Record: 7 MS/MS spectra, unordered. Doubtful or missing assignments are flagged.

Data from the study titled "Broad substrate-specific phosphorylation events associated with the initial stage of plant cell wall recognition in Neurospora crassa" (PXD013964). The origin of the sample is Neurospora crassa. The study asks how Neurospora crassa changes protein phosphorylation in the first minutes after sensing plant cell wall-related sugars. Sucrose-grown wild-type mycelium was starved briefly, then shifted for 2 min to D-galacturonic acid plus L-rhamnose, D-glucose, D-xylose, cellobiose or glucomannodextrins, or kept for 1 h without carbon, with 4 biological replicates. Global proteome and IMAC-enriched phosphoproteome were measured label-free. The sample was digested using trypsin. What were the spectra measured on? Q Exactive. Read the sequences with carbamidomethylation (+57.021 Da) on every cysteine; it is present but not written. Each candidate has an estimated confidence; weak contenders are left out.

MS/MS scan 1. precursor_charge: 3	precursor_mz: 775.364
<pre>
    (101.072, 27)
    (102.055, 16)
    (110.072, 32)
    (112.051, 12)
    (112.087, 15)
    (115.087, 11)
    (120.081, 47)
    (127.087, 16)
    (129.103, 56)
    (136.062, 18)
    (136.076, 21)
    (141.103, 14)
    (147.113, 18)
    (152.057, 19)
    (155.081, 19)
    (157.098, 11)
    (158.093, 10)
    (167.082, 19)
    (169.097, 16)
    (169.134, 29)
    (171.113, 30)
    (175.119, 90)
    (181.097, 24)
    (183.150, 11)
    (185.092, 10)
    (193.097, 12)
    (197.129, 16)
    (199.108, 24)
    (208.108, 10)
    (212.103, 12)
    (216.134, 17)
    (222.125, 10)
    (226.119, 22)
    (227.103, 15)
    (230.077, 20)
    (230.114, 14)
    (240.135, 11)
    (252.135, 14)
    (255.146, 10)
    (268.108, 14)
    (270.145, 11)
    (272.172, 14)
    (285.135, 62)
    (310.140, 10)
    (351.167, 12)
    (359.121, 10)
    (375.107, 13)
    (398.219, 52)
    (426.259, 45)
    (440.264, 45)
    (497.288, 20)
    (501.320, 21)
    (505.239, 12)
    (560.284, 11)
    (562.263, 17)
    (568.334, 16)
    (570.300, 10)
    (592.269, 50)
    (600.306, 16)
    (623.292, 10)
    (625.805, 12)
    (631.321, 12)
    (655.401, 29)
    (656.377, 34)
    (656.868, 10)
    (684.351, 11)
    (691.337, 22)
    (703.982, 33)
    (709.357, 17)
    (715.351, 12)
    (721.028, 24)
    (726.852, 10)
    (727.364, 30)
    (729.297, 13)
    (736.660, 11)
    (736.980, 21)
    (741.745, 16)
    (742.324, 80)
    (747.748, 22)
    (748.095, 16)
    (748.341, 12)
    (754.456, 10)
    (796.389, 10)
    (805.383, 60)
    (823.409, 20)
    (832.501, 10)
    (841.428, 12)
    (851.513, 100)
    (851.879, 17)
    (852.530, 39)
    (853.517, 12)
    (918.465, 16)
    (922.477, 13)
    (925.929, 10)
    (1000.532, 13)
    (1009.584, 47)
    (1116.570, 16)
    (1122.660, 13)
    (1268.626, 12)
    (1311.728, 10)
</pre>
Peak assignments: y1 +R = 175.12; y4 +SQD = 505.24; y5 +S = 592.27; y6 +V = 691.34; y7 +N = 805.38; y8 +L = 918.47; y10 +PT = 1116.57; b2 +FH = 285.14; b3 +L = 398.22; b4 +V = 497.29; b8 = 841.43; y1-NH3 = 158.09; y11-H3PO4 2+ = 600.31; b8-H2O = 823.41; b9-H2O = 922.48; imm(Q) = 101.07; imm(E) = 102.06; imm(H) = 110.07; imm(R-NH3) = 112.09; imm(F) = 120.08
Best candidate: FHLVAGESVST[+79.9663]PTLNVSSQDR
Estimated probability: 80%
Also possible: FHLVAGESVS[+79.9663]TPTLNVSSQDR 10%
From protein: C6 transcription factor (NCU16793, V5ING0); Location: 366-386; Taxon: Neurospora crassa; Observed mass: 2323.070 Da

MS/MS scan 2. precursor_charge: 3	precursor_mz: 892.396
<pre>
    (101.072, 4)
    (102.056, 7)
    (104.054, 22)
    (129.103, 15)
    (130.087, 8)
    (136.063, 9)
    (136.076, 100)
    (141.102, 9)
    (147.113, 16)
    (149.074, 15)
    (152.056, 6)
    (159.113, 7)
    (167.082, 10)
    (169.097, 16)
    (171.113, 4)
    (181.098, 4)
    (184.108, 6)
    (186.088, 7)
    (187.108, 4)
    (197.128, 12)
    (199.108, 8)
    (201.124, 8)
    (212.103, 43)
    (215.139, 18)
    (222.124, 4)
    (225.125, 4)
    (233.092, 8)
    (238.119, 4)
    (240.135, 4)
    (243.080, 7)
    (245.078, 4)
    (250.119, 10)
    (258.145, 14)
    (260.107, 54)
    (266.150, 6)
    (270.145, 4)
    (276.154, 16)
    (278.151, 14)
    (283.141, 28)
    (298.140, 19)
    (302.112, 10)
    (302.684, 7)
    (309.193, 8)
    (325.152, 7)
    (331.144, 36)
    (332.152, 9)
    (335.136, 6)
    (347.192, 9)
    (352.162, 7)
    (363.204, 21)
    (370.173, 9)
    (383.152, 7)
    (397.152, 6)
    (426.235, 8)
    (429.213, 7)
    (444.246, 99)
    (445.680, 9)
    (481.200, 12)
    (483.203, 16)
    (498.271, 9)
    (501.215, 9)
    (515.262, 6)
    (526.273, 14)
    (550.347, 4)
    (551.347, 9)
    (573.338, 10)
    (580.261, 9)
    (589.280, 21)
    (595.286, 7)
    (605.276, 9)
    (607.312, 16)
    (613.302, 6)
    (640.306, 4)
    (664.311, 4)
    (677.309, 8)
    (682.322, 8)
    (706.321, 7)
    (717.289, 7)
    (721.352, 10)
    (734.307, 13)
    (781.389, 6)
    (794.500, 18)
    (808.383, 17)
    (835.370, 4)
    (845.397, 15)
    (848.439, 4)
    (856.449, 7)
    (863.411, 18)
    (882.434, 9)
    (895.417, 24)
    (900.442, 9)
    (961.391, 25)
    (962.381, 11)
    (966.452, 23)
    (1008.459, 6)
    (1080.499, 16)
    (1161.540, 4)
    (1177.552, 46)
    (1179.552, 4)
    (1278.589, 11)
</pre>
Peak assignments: y1 +K = 147.11; y2 +E = 276.15; y3 +A = 347.19; y4 +P = 444.25; y5 +Y = 607.31; y6 +N = 721.35; y7 +S = 808.38; y8 +S = 895.42; y9 +A = 966.45; y10 +N = 1080.50; y11 +P = 1177.55; y11 2+ = 589.28; y12 +T = 1278.59; b2 +MQ = 260.11; b3 +A = 331.14; b9 = 961.39; y1-H2O = 129.10; y1-NH3 = 130.09; y2-H2O = 258.15; y4-H2O = 426.24; b2-NH3 = 243.08; b5-H3PO4 = 501.22; b9-H3PO4 = 863.41; int PA-CO = 141.10; int SV-CO = 159.11; int PA = 169.10; int TP-CO = 171.11; int TP-H2O = 181.10; int PN-CO = 184.11; int NA = 186.09; int SV = 187.11; int TP = 199.11; int VT = 201.12; int PN = 212.10; int PPA = 266.15; int PNA = 283.14; int PAE = 298.14; int PPPA = 363.20; int PNAS = 370.17; int PPAY = 429.21; int PPPAYS = 613.30; imm(Q) = 101.07; imm(E) = 102.06; imm(M) = 104.05; imm(Y) = 136.08
Best candidate: MQAST[+79.9663]PPPAYSSVTPNASSNYPAEK
Estimated probability: 80%
Also possible: MQAS[+79.9663]TPPPAYSSVTPNASSNYPAEK 15%
From protein: Fso1 (so, Q7SDK1); Location: 420-444; Taxon: Neurospora crassa; Observed mass: 2674.166 Da

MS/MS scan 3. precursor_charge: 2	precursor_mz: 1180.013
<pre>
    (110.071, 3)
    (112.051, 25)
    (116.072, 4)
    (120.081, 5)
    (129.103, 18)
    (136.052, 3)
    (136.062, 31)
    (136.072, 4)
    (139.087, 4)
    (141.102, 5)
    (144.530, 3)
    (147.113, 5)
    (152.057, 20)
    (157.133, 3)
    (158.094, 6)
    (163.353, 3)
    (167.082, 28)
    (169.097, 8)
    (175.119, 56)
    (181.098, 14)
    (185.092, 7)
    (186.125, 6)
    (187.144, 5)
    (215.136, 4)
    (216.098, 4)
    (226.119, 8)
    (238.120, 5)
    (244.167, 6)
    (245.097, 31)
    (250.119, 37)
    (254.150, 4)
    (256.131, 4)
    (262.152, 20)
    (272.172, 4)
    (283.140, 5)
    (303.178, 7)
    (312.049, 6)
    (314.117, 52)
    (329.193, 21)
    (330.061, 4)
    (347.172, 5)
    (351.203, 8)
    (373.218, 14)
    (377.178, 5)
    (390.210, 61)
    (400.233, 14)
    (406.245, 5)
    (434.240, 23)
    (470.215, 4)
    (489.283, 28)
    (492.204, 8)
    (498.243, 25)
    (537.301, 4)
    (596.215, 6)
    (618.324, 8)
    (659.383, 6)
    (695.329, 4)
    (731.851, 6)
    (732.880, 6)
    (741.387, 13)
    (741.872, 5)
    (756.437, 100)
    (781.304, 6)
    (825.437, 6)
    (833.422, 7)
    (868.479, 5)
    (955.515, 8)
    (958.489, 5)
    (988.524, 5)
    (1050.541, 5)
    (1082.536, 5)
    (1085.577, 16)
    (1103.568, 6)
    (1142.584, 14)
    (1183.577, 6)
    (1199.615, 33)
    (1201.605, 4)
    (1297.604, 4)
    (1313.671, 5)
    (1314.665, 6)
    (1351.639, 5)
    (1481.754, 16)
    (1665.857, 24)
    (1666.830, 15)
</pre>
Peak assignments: y1 +R = 175.12; y2 +Q = 303.18; y3 +S = 390.21; y4 +V = 489.28; y6 +GL = 659.38; y7 +P = 756.44; y12 = 1297.60; b5 = 596.22; y1-NH3 = 158.09; y9-H3PO4 = 988.52; y10-H3PO4 = 1085.58; y12-H3PO4 = 1199.62; y13-H3PO4 = 1313.67; y15-H3PO4 = 1481.75; y17-H3PO4 2+ = 833.42; b3-H3PO4 = 254.15; b4-H3PO4 = 351.20; b5-H3PO4 = 498.24; a2 = 157.13; int PA-CO = 141.10; int PS-H2O = 167.08; int PA = 169.10; int PS = 185.09; int SQ = 216.10; int SPA-H2O = 238.12; int PM[+15.9949] = 245.10; int SPA = 256.13; int PAN = 283.14; y13-H3PO4 isotope = 1314.67
Best candidate: AIS[+79.9663]PM[+15.9949]PSPANGGPYS[+79.9663]PGLVSQR
Estimated probability: 99%
Theoretical neutral mass: 2358.0117 Da; Share of listed intensity explained: 47%; Cleavages seen: 8 of 21; From protein: Glucan synthesis regulatory protein (cot-2, P38678); Location: 76-97; Taxon: Neurospora crassa; Observed mass: 2358.011 Da

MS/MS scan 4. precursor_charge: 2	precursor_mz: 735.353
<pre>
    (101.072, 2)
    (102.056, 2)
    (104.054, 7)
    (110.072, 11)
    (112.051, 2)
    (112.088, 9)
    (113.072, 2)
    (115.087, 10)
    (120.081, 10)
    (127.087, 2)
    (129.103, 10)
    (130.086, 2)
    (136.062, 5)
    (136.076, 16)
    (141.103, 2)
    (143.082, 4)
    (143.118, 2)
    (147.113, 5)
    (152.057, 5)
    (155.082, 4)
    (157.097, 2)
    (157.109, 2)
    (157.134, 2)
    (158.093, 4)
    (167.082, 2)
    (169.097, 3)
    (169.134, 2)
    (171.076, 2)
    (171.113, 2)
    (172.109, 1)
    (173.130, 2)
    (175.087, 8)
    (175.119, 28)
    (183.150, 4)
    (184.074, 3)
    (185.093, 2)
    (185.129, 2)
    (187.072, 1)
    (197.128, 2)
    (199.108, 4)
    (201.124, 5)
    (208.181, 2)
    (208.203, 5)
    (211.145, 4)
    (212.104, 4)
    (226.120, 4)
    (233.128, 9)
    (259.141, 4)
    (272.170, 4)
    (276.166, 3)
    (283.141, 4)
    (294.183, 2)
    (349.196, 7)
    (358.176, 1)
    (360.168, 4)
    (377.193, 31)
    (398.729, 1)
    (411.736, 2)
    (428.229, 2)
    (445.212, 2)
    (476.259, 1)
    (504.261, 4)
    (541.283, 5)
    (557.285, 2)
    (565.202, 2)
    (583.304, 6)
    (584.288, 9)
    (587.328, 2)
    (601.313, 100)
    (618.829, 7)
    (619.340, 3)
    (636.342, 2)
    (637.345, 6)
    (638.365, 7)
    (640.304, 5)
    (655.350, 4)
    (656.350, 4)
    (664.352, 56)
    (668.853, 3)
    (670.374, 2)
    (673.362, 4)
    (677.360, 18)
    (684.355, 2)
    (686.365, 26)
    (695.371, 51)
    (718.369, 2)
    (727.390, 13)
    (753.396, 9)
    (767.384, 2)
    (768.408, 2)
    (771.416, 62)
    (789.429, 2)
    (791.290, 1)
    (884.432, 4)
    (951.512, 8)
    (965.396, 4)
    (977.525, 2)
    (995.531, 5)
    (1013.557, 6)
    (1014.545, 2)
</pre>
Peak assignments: y1 +R = 175.12; y2 +T = 276.17; y4 +PM = 504.26; y5 +P = 601.31; b3 +YGR = 377.19; b5 +PL = 587.33; y1-H2O = 157.11; y1-NH3 = 158.09; y2-NH3 = 259.14; y5-H2O = 583.30; y5-NH3 = 584.29; y6-H3PO4 = 684.36; y9-H3PO4 = 995.53; b3-NH3 = 360.17; b6-H2O = 670.37; b7-H3PO4 = 771.42; a3 = 349.20; precursor-H3PO4 2+ = 686.37; int PL-CO = 183.15; int PL = 211.15; imm(M) = 104.05; imm(R-NH3) = 112.09; imm(Y) = 136.08
Best candidate: YGRPLTT[+79.9663]PPMTR
Estimated probability: 95%
Theoretical neutral mass: 1468.6898 Da; Share of listed intensity explained: 46%; Cleavages seen: 6 of 11; From protein: Uncharacterized protein (NCU03284, Q7SDX1); Location: 86-97; Taxon: Neurospora crassa; Observed mass: 1468.691 Da

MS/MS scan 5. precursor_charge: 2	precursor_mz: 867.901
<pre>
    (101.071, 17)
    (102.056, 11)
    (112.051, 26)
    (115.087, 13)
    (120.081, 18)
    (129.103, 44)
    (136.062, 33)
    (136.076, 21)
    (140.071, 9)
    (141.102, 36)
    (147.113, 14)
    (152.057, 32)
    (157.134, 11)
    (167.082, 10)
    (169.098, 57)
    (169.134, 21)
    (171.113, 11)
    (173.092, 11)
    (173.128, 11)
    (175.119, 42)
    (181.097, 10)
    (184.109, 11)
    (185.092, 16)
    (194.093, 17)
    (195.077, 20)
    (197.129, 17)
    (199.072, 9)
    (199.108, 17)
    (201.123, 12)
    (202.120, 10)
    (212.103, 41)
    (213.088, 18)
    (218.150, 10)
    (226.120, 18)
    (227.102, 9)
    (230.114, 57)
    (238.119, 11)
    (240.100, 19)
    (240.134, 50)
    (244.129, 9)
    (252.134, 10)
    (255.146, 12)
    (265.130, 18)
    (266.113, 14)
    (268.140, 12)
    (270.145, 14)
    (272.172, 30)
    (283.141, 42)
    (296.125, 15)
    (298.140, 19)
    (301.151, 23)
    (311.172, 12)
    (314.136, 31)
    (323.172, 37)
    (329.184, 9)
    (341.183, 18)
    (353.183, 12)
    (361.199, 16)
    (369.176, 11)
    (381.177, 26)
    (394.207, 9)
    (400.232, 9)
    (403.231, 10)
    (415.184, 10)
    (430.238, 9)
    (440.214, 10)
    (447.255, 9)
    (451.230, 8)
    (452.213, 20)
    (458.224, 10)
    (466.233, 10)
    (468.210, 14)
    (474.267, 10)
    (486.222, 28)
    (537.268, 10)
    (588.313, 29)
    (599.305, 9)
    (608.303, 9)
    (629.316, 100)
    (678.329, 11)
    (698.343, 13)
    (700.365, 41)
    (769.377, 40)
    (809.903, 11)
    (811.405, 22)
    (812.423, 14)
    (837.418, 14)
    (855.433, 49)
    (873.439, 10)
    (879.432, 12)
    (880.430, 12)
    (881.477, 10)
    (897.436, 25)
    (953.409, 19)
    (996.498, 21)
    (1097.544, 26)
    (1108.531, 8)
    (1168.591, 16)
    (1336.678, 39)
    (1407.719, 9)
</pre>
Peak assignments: y1 +R = 175.12; y2 +W = 361.20; y5 +PGN = 629.32; b2 +QT = 230.11; b3 +A = 301.15; y6-H3PO4 = 698.34; y7-H3PO4 = 769.38; y8-H3PO4 = 897.44; y9-H3PO4 = 996.50; y10-H3PO4 = 1097.54; y11-H3PO4 = 1168.59; y13-H3PO4 = 1336.68; y14-H3PO4 = 1407.72; b2-H2O = 212.10; b2-NH3 = 213.09; b3-H2O = 283.14; b4-NH3 = 381.18; b5-H2O = 451.23; b5-NH3 = 452.21; a1 = 101.07; a2 = 202.12; int AAT-H2O = 226.12; int APA = 240.13; int AAT = 244.13; int TAP-H2O = 252.13; int TAP = 270.15; int APAA = 311.17; int TVQ = 329.18; int TAPA = 341.18
Best candidate: QTAPAATVQAS[+79.9663]PGNWR
Estimated probability: 99%
Theoretical neutral mass: 1733.7886 Da; Share of listed intensity explained: 38%; Cleavages seen: 5 of 15; From protein: NPCC-domain-containing protein (NCU06674, Q1K6Y6); Location: 12-27; Taxon: Neurospora crassa; Observed mass: 1733.787 Da

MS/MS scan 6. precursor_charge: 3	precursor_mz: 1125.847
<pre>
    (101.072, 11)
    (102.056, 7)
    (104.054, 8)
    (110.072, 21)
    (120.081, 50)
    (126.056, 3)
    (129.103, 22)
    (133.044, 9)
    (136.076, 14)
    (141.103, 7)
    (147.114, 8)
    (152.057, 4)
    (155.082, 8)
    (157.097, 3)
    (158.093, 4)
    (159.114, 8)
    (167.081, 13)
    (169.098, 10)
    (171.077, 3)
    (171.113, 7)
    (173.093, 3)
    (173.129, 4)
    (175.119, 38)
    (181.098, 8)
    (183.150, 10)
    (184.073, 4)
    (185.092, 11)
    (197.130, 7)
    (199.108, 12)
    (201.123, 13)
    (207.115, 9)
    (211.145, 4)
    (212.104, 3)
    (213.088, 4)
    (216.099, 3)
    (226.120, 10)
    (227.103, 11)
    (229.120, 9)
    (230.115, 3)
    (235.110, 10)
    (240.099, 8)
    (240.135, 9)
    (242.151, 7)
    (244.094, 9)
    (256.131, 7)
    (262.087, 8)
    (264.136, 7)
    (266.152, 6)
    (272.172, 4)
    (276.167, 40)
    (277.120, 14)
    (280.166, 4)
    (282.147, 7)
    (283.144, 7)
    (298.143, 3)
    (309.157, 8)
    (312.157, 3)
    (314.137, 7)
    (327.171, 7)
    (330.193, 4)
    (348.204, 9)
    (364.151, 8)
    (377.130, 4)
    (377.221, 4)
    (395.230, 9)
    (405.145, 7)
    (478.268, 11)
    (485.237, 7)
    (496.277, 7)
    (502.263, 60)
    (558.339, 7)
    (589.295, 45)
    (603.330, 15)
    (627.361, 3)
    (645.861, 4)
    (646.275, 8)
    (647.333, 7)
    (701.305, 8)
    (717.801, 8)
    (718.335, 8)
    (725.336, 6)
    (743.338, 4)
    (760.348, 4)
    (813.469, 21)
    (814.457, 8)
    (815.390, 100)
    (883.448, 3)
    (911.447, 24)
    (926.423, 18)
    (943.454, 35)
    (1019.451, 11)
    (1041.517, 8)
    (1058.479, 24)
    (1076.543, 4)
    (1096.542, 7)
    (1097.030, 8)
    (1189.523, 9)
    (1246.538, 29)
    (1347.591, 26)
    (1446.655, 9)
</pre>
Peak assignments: y1 +R = 175.12; y2 +T = 276.17; y4 +PE = 502.26; y5 +S = 589.30; y6 +E = 718.34; y7 +P = 815.39; y8 +Q = 943.45; y9 +D = 1058.48; y10 +M = 1189.52; y11 +G = 1246.54; y12 +T = 1347.59; y13 +V = 1446.66; b6 = 701.31; b8 +PL = 911.45; y1-NH3 = 158.09; y4-NH3 = 485.24; y8-NH3 = 926.42; b2-H2O = 169.10; b3-H3PO4 = 256.13; b6-H3PO4 = 603.33; b8-H3PO4 = 813.47; a2 = 159.11; a8 = 883.45; int PS-CO = 157.10; int PS-H2O = 167.08; int SI-CO = 173.13; int PI-CO = 183.15; int PS = 185.09; int PE-CO = 199.11; int SI = 201.12; int SF-CO = 207.12; int PI = 211.15; int DQ-CO = 216.10; int QP = 226.12; int PE = 227.10; int EV = 229.12; int SF = 235.11; int DQ = 244.09; int TC = 262.09; int PPS-H2O = 264.14; int FE = 277.12; int PPS = 282.15; int PES = 314.14; int PIH = 348.20; int SFE = 364.15; int LPPS = 395.23; int TGMD = 405.15; int PPSIT = 496.28; int PIHPL = 558.34; imm(Q) = 101.07; imm(E) = 102.06; imm(M) = 104.05; imm(H) = 110.07; imm(F) = 120.08; imm(C(cam)) = 133.04
Best candidate: SVS[+79.9663]PIHPLPPSITCSFEVTGMDQPESPETR
Estimated probability: 55%
Also possible: S[+79.9663]VSPIHPLPPSITCSFEVTGMDQPESPETR 45%
From protein: Ubiquitin carboxyl-terminal hydrolase 19 (NCU00398, U9W3G1); Location: 306-335; Taxon: Neurospora crassa; Observed mass: 3374.519 Da

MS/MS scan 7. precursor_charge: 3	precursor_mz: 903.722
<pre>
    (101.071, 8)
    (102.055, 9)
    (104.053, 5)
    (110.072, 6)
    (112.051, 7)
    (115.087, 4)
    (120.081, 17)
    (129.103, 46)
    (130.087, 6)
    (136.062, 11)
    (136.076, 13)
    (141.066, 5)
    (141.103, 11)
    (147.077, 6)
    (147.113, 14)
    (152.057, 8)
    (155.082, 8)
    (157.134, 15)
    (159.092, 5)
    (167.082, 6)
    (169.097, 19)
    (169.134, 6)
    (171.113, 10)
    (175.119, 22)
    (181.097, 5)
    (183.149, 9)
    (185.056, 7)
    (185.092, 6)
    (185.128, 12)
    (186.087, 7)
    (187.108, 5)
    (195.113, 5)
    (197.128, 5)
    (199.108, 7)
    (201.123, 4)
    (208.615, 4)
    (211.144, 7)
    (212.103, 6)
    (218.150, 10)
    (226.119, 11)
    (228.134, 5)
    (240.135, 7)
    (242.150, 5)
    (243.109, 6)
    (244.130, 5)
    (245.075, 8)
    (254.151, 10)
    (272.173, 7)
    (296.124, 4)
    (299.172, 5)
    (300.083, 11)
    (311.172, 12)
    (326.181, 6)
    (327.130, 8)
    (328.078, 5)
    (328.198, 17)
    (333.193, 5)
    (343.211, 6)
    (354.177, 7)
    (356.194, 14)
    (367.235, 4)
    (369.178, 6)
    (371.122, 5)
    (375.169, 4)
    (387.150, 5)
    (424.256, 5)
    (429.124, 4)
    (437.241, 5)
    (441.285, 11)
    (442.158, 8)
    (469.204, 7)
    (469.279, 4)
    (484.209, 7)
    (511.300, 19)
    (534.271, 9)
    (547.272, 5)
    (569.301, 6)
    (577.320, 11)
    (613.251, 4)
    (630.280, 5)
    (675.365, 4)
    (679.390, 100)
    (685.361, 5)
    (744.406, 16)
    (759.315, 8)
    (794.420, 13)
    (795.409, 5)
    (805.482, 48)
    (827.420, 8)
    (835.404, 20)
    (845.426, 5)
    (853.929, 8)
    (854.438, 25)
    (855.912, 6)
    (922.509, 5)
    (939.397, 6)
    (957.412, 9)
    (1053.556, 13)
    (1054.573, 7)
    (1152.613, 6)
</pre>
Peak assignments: y1 +K = 147.11; y2 +W = 333.19; y4 +SN = 534.27; y6 +PL = 744.41; b2 +KD = 244.13; b5 +EQE = 630.28; b6 +E = 759.32; b8 +PT = 957.41; y1-H2O = 129.10; y1-NH3 = 130.09; b2-H2O = 226.12; b4-NH3 = 484.21; b5-NH3 = 613.25; b8-H2O = 939.40; imm(Q) = 101.07; imm(E) = 102.06; imm(W) = 159.09
Best candidate: KDEQEEPTPAGQDGAGSST[+79.9663]PLSNWK
Estimated probability: 35%
Also possible: KDEQEEPTPAGQDGAGS[+79.9663]STPLSNWK 30%; KDEQEEPTPAGQDGAGSS[+79.9663]TPLSNWK 20%; another sequence or form 15%
From protein: Ser/Thr protein phosphatase (NCU07590, Q7SBG6); Location: 578-602; Taxon: Neurospora crassa; Observed mass: 2708.144 Da